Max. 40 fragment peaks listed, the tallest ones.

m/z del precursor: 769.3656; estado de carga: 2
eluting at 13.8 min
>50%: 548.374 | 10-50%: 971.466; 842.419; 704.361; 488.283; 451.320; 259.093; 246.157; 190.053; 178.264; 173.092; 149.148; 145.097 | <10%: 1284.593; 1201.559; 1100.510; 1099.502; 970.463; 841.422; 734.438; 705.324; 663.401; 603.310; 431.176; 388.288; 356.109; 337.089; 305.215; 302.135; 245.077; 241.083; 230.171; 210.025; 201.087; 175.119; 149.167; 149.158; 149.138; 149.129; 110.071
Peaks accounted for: y1 (451.320); y2 (548.374); y3 (663.401); y4 (734.438); b2 (173.092); b3 (302.135); b4 (431.176); a2 (145.097); tag ion (305.215)
Assignment: TAEEEDEADPK[+304.2071]
Probability: 0.99
Elemental formula: C57[13C]7H101N13[15N]2O28 | Mass error: +3.3 ppm | Intensity explained: 38% | Bonds covered: 7 of 10 | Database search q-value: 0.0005 | Source protein: Parathymosin (Ptms, Q9D0J8) | Location: 81-91 | Measured neutral mass: 1536.717 Da

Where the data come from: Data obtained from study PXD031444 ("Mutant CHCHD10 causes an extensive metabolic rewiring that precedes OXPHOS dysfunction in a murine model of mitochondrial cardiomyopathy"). Biological source: Mus musculus. Sample details: material: heart. The digest was prepared with trypsin. Run on Orbitrap Fusion Lumos, fragmented with HCD.